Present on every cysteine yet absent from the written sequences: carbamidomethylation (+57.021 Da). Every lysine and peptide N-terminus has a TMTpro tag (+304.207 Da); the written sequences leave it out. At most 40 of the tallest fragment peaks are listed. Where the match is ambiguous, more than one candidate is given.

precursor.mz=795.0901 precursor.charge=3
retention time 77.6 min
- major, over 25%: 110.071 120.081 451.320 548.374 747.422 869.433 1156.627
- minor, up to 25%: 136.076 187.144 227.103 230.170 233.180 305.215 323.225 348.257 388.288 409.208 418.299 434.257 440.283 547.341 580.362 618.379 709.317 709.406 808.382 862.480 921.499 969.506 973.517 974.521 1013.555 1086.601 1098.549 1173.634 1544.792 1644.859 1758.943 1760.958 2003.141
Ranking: {"EIAEPELSIEVCEEK": "99%"}
Modified residues: only the fixed ones
Molecular formula: C91[13C]14H173N19[15N]4O36S
Mass error: -0.0 ppm
Backbone bonds with an ion: 11 of 14
Protein's organism: Rattus norvegicus
Stretches of unproven order: P5-E6, I9-V11
Fragment ions:
747.422,b4
451.320,y1
869.433,y4
580.362,y2
618.379,b3
709.406,y3
973.517,b6
227.103,int. EP
305.215,whole tag
1086.601,b7
547.341,b2
434.257,b1
1173.634,b8

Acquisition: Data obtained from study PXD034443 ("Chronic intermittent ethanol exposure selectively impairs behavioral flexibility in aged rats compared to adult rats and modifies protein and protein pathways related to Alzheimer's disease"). The biological source of the sample is Rattus norvegicus. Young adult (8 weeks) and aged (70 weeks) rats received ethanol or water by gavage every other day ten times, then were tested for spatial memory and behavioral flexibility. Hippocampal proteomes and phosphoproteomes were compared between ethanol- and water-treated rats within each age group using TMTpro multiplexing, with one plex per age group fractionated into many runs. Conditions of this sample: material: hippocampus; time: aged (70 weeks old at start); tmt mix: ethanol gavage and water gavage rats; fraction: 11. Digestion of the proteins employed trypsin. MS/MS acquired on Q Exactive HF.